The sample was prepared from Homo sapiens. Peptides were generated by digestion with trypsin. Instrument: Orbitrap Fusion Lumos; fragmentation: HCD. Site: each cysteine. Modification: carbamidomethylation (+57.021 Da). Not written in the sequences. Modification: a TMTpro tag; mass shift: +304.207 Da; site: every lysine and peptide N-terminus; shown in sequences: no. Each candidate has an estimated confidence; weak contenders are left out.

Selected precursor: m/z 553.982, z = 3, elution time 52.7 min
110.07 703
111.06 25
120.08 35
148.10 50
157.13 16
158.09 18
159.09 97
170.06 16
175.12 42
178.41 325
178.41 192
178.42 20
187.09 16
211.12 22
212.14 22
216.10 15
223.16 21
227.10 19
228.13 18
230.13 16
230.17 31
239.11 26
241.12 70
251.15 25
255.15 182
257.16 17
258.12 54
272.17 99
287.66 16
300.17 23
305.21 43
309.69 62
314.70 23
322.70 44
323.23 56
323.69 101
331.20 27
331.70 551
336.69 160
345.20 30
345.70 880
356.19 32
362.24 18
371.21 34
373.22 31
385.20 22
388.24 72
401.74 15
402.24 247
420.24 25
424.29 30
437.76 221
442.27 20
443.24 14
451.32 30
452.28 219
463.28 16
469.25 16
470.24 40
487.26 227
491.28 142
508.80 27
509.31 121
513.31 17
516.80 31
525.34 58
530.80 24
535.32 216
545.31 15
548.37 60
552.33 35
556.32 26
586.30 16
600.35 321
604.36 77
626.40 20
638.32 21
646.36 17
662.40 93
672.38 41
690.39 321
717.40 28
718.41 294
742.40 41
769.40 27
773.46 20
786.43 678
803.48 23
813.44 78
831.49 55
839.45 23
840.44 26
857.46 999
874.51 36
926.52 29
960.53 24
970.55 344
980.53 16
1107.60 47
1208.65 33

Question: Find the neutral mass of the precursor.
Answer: 1658.924 Da, obtained as 3 × (m/z − 1.00728).

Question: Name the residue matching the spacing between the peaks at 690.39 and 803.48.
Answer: Delta = 113.09; match: leucine or isoleucine (L/I) (residue mass 113.08).

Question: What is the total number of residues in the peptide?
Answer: 11 residues.

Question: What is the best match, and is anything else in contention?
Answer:
  FTHLAWINTPR	near certain, 99%

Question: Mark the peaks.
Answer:
110.07	imm. H
120.08	imm. F
158.09	y1-NH3
159.09	imm. W
175.12	y1
211.12	internal-TH-CO
216.10	internal-NT
223.16	internal-HL-CO
228.13	internal-IN
230.13	internal-AW-CO
239.11	internal-TH
251.15	internal-HL
255.15	y2-NH3
258.12	internal-AW
272.17	y2
300.17	internal-WI
305.21	whole tag
336.69	b3-H2O 2+
345.70	b3 2+
356.19	y3-NH3
371.21	internal-LAW
373.22	y3
385.20	y6-NH3 2+
402.24	b4 2+
424.29	a1
437.76	b5 2+
452.28	b1
469.25	y4-H2O
470.24	y4-NH3
487.26	y4
525.34	a2
530.80	b6 2+
535.32	b2-H2O
600.35	y5
662.40	a3
672.38	b3-H2O
690.39	b3
769.40	y6-NH3
786.43	y6
803.48	b4
839.45	y7-H2O
840.44	y7-NH3
857.46	y7
874.51	b5
970.55	y8
1107.60	y9
1208.65	y10

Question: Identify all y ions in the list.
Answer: y1, y2, y3, y4, y5, y6, y7, y8, y9 and y10.